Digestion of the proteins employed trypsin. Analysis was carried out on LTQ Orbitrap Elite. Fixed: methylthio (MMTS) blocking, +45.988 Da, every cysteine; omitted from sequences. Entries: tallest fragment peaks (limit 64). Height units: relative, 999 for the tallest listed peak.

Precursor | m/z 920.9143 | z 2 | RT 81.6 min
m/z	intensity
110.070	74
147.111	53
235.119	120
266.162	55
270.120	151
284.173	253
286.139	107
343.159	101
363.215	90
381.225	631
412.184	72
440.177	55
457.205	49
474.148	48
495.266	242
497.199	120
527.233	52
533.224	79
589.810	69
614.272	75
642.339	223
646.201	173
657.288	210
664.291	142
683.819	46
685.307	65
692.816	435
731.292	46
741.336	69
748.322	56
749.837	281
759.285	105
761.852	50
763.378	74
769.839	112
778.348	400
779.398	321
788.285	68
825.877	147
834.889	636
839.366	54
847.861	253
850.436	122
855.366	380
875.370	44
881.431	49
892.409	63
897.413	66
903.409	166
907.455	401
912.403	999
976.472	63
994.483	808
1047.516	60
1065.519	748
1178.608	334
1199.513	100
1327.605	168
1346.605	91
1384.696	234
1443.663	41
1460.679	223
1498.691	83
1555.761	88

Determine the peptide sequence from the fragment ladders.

Precursor m/z 920.9143, charge 2+, neutral mass 1839.814 Da.

The y ladder begins at 19.018 (water plus a proton) and is read from the C-terminus:
y1 147.111: +128.093 = K
y2 284.173: +137.062 = H
y3 381.225: +97.052 = P
y4 495.266: +114.041 = N
y5 642.339: +147.073 = F
y6 779.398: +137.059 = H
y7 850.436: +71.038 = A
y8 907.455: +57.019 = G
y9 994.483: +87.028 = S
y10 1065.519: +71.036 = A
y11 1178.608: +113.089 = L/I
y12 1327.605: +148.997 = C(+45.99)
Gap between the last y ion and the whole peptide (MH+): 513.22 = residues not identified by this step

With a proton (1.007) as the starting point, the b ladder from the N-terminus reads:
b 286.139: +285.132 = a gap (could be E + R, or V + W, in either order)
b 343.159: +57.020 = G
b 457.205: +114.046 = N
b 1199.513: +742.308 = residues not identified by this step

Across the two ladders, b 457.205 to the complement of y 1327.605: 57.02 = G

That gives (285.132 Da)GNGCLASGAHFNPHK; these steps do not settle the rest. Leu and Ile weigh the same, so both are written L.

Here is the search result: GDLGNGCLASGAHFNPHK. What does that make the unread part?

GDL accounts for the 285.132 gap (calc. 285.132).
Its calculated mass is 1839.814 Da, and the precursor gives 1839.814.

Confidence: almost certain, 99%
Annotated peaks:
* 110.07 = imm H
* 147.11 = y1
* 235.12 = PH internal
* 266.16 = y2-18
* 284.17 = y2
* 286.14 = b3
* 343.16 = b4
* 363.22 = y3-18
* 381.23 = y3
* 440.18 = b5-17
* 457.21 = b5
* 495.27 = y4
* 497.20 = b6-17
* 589.81 = y11^2
* 642.34 = y5
* 646.20 = b7-17
* 683.82 = y13-18^2
* 692.82 = y13^2
* 741.34 = y14-17^2
* 749.84 = y14^2
* 759.29 = b8-17
* 769.84 = y15-17^2
* 778.35 = y15^2
* 779.40 = y6
* 825.88 = y16-18^2
* 834.89 = y16^2
* 847.86 = b17^2
* 850.44 = y7
* 892.41 = y17^2
* 907.46 = y8
* 912.40 = parent-17^2
* 976.47 = y9-18
* 994.48 = y9
* 1047.52 = y10-18
* 1065.52 = y10
* 1178.61 = y11
* 1199.51 = b13
* 1327.61 = y12
* 1498.69 = y14